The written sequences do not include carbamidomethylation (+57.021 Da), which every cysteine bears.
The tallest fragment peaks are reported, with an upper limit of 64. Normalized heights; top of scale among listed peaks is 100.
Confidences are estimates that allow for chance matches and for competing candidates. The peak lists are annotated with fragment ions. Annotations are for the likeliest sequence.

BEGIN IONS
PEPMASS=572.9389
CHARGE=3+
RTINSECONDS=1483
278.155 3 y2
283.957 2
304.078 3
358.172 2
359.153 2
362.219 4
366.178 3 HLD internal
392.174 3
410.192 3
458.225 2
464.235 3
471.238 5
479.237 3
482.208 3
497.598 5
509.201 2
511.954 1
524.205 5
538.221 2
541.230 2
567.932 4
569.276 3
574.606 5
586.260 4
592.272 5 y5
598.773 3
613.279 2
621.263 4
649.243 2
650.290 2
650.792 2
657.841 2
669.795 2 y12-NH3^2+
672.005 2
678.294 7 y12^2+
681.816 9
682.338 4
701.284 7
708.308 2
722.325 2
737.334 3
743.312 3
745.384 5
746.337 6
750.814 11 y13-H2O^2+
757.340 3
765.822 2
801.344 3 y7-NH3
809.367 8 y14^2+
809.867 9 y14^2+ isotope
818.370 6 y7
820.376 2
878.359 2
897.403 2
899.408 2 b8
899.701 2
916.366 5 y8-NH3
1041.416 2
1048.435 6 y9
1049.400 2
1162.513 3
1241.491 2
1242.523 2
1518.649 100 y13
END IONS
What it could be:
1) VVYGHLDDPENAEMK	confident
Modified residues: none
Error: +7.2 ppm
Intensity explained: 52%
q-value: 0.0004
Source protein: Aconitate hydratase, mitochondrial (CHLRE_01g042750v5, A0A2K3E7I5)
Location: 100-114
Organism: Chlamydomonas reinhardtii
Precursor neutral mass: 1715.795 Da

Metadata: Origin (species): Chlamydomonas reinhardtii. The sample: material: purified mitochondria; extract: immunoprecipitation eluate. The peptides come from proteins digested with trypsin. Source instrument: Q Exactive.